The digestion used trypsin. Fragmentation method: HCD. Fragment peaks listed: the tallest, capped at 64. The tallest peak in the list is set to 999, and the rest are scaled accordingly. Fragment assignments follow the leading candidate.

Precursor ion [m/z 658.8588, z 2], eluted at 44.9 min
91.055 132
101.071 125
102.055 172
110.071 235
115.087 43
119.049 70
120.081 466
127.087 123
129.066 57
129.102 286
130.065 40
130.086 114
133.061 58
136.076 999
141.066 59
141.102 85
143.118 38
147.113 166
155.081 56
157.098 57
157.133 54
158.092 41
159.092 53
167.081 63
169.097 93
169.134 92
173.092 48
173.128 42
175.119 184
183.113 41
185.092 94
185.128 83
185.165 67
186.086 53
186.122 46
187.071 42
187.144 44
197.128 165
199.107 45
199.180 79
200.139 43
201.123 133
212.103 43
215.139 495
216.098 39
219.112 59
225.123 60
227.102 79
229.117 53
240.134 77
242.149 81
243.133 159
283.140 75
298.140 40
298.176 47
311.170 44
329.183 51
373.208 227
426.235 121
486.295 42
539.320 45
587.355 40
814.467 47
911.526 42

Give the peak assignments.
y1 +K at 147.113; y3 +PE at 373.208; y4 +L at 486.295; y7 +SLQ at 814.467; y8 +P at 911.526; b2 +EL at 243.133; y1-H2O at 129.102; y1-NH3 at 130.086; b2-H2O at 225.123; a1 at 102.055; a2 at 215.139; int. PSL at 298.176; int. SLQ-H2O at 311.170; int. SLQ at 329.183; int. PSLQ at 426.235; int. PSLQL at 539.320; imm(Q) at 101.071; imm(Y) at 136.076

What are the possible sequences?
#1 ELYPSLQLPEK, confident, 99%

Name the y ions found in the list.
y1, y3, y4, y7 and y8.

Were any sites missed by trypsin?
None present.

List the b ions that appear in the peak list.
b2.